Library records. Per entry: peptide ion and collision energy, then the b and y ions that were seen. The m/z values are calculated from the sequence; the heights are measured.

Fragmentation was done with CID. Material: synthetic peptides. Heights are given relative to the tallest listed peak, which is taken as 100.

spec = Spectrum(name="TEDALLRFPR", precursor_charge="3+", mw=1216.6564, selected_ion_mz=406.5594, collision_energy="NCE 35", peak_list=[(136.589, 1, "y2++"), (175.119, 1, "y1"), (210.124, 1, "y3++"), (231.098, 43, "b2"), (272.172, 1, "y2"), (288.174, 2, "y4++"), (344.716, 6, "y5++"), (346.124, 6, "b3"), (401.258, 6, "y6++"), (417.162, 1, "b4"), (419.240, 2, "y3"), (436.777, 48, "y7++"), (473.753, 1, "b8++"), (494.290, 3, "y8++"), (522.280, 1, "b9++"), (530.246, 1, "b5"), (558.812, 100, "y9++"), (575.341, 1, "y4"), (643.330, 1, "b6"), (688.425, 1, "y5"), (799.431, 1, "b7")])

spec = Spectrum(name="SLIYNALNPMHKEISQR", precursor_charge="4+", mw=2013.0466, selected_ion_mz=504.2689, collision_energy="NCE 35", peak_list=[(152.092, 1, "y2++"), (175.119, 1, "y1"), (195.608, 1, "y3++"), (201.123, 5, "b2"), (252.150, 1, "y4++"), (254.149, 1, "y6+++"), (303.178, 1, "y2"), (314.207, 2, "b3"), (375.866, 1, "y9+++"), (380.719, 1, "y6++"), (390.210, 1, "y3"), (413.880, 2, "y10+++"), (449.249, 1, "y7++"), (451.575, 1, "y11+++"), (461.580, 1, "b12+++"), (475.254, 1, "y12+++"), (477.271, 1, "b4"), (513.268, 1, "y13+++"), (514.769, 1, "y8++"), (563.295, 3, "y9++"), (567.623, 27, "y14+++"), (571.299, 1, "b15+++"), (591.314, 1, "b5"), (605.317, 100, "y15+++"), (613.986, 1, "b16+++"), (620.317, 7, "y10++"), (632.336, 1, "y5"), (643.012, 1, "y16+++"), (662.351, 2, "b6"), (676.859, 3, "y11++"), (691.866, 1, "b12++"), (712.377, 2, "y12++"), (756.387, 1, "b13++"), (760.431, 1, "y6"), (769.399, 4, "y13++"), (775.435, 1, "b7"), (850.930, 1, "y14++"), (856.445, 1, "b15++"), (889.478, 1, "b8"), (907.473, 1, "y15++"), (986.531, 1, "b9"), (1028.531, 1, "y8"), (1117.571, 1, "b10")])

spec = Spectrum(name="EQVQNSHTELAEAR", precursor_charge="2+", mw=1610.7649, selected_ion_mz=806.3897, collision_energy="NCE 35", peak_list=[(246.156, 10, "y2"), (258.108, 7, "b2"), (357.177, 5, "b3"), (375.199, 12, "y3"), (395.209, 1, "y7++"), (412.188, 3, "b7++"), (446.236, 22, "y4"), (485.235, 3, "b4"), (507.254, 5, "y9++"), (527.233, 3, "b9++"), (559.320, 37, "y5"), (564.276, 7, "y10++"), (583.775, 1, "b10++"), (599.278, 5, "b5"), (619.294, 40, "b11++"), (628.305, 16, "y11++"), (677.839, 69, "y12++"), (683.815, 5, "b12++"), (686.310, 10, "b6"), (688.362, 23, "y6"), (719.334, 3, "b13++"), (789.410, 100, "y7"), (823.369, 10, "b7"), (924.417, 8, "b8"), (926.469, 46, "y8"), (1013.501, 48, "y9"), (1053.460, 16, "b9"), (1127.544, 46, "y10"), (1166.544, 15, "b10"), (1237.581, 13, "b11"), (1255.603, 23, "y11"), (1354.671, 10, "y12"), (1366.623, 15, "b12"), (1437.661, 11, "b13"), (1482.729, 2, "y13")])

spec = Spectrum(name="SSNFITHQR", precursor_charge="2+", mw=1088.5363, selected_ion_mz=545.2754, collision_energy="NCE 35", peak_list=[(175.071, 37, "b2"), (175.119, 37, "y1"), (271.146, 3, "y4++"), (289.114, 11, "b3"), (303.178, 100, "y2"), (327.688, 5, "y5++"), (394.190, 6, "b7++"), (401.222, 19, "y6++"), (436.183, 56, "b4"), (440.236, 68, "y3"), (458.220, 61, "b8++"), (458.243, 61, "y7++"), (501.759, 46, "y8++"), (541.284, 30, "y4"), (549.267, 1, "b5"), (650.314, 11, "b6"), (654.368, 67, "y5"), (787.373, 73, "b7"), (801.437, 28, "y6"), (915.432, 37, "b8"), (915.480, 37, "y7"), (1002.512, 1, "y8")])

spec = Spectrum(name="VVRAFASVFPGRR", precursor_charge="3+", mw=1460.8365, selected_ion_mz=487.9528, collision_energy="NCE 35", peak_list=[(166.114, 1, "y2++"), (175.119, 43, "y1"), (178.126, 2, "b3++"), (194.624, 1, "y3++"), (199.144, 3, "b2"), (243.151, 70, "y4++"), (287.179, 1, "b5++"), (316.685, 54, "y5++"), (322.698, 1, "b6++"), (331.220, 5, "y2"), (355.245, 8, "b3"), (366.214, 13, "b7++"), (366.219, 13, "y6++"), (388.242, 14, "y3"), (409.735, 8, "y7++"), (415.748, 8, "b8++"), (426.282, 7, "b4"), (445.254, 9, "y8++"), (518.788, 13, "y9++"), (554.307, 26, "y10++"), (566.319, 1, "b11++"), (573.351, 5, "b5"), (632.357, 24, "y11++"), (632.363, 24, "y5"), (644.370, 55, "b12++"), (644.388, 55, "b6"), (681.891, 1, "y12++"), (731.420, 46, "b7"), (731.431, 46, "y6"), (818.463, 1, "y7"), (830.488, 100, "b8"), (977.557, 28, "b9"), (1036.569, 1, "y9"), (1074.609, 1, "b10"), (1131.631, 1, "b11")])

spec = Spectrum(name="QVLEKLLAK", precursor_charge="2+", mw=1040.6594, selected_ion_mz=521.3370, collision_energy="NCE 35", peak_list=[(147.113, 1, "y1"), (218.150, 12, "y2"), (228.134, 15, "b2"), (299.682, 1, "b5++"), (331.234, 9, "y3"), (341.218, 7, "b3"), (351.231, 2, "y6++"), (356.224, 1, "b6++"), (407.773, 20, "y7++"), (444.318, 15, "y4"), (448.284, 10, "b8++"), (457.308, 10, "y8++"), (470.261, 7, "b4"), (572.413, 31, "y5"), (598.356, 3, "b5"), (701.456, 26, "y6"), (711.440, 2, "b6"), (814.540, 100, "y7"), (824.524, 8, "b7"), (895.561, 15, "b8"), (913.608, 4, "y8")])

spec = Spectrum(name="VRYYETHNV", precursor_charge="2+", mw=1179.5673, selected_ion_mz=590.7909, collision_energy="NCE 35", peak_list=[(232.129, 7, "y2"), (235.622, 1, "y4++"), (256.177, 2, "b2"), (300.143, 1, "y5++"), (356.177, 1, "b5++"), (369.188, 7, "y3"), (406.701, 1, "b6++"), (419.240, 1, "b3"), (463.206, 1, "y7++"), (470.236, 16, "y4"), (475.230, 47, "b7++"), (532.251, 100, "b8++"), (541.257, 73, "y8++"), (582.303, 39, "b4"), (599.278, 1, "y5"), (711.346, 35, "b5"), (762.342, 1, "y6"), (812.394, 21, "b6"), (925.405, 4, "y7"), (949.453, 28, "b7"), (1063.496, 1, "b8"), (1081.506, 1, "y8")])

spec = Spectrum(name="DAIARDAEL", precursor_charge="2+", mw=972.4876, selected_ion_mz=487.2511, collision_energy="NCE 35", peak_list=[(187.071, 16, "b2"), (261.145, 11, "y2"), (264.150, 1, "b5++"), (300.155, 36, "b3"), (302.158, 1, "y5++"), (321.664, 1, "b6++"), (332.182, 1, "y3"), (357.182, 3, "b7++"), (371.193, 10, "b4"), (394.219, 57, "y7++"), (421.704, 83, "b8++"), (429.738, 8, "y8++"), (447.209, 6, "y4"), (527.294, 9, "b5"), (603.310, 17, "y5"), (642.321, 2, "b6"), (674.347, 91, "y6"), (713.358, 43, "b7"), (787.431, 21, "y7"), (842.400, 100, "b8"), (858.468, 1, "y8")])

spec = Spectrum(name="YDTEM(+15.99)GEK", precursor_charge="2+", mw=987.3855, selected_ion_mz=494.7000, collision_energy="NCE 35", peak_list=[(147.113, 3, "y1"), (276.155, 3, "y2"), (279.098, 39, "b2"), (305.131, 1, "y5++"), (333.177, 10, "y3"), (355.655, 6, "y6++"), (380.145, 10, "b3"), (480.212, 27, "y4"), (509.188, 3, "b4"), (609.255, 14, "y5"), (656.223, 8, "b5"), (710.303, 100, "y6"), (713.245, 3, "b6"), (825.329, 14, "y7"), (842.287, 6, "b7")])

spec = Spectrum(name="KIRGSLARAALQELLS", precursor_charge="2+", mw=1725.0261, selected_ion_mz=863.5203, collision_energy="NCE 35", peak_list=[(242.186, 1, "b2"), (332.218, 1, "y3"), (398.287, 10, "b3"), (441.785, 6, "b8++"), (455.309, 2, "b4"), (461.261, 1, "y4"), (477.304, 3, "b9++"), (500.793, 1, "y9++"), (512.822, 7, "b10++"), (536.311, 1, "y10++"), (542.341, 1, "b5"), (569.364, 8, "b11++"), (589.319, 1, "y5"), (592.854, 2, "y11++"), (633.394, 16, "b12++"), (636.370, 2, "y12++"), (655.425, 4, "b6"), (664.880, 1, "y13++"), (697.915, 100, "b13++"), (702.403, 4, "y6"), (726.462, 7, "b7"), (742.931, 15, "y14++"), (754.457, 56, "b14++"), (773.440, 2, "y7"), (799.473, 14, "y15++"), (810.999, 92, "b15++"), (844.477, 10, "y8"), (882.563, 7, "b8"), (953.600, 3, "b9"), (1000.579, 5, "y9"), (1024.637, 2, "b10"), (1071.616, 7, "y10"), (1137.721, 3, "b11"), (1265.780, 1, "b12"), (1271.732, 5, "y12"), (1328.753, 39, "y13"), (1484.854, 1, "y14"), (1597.938, 1, "y15")])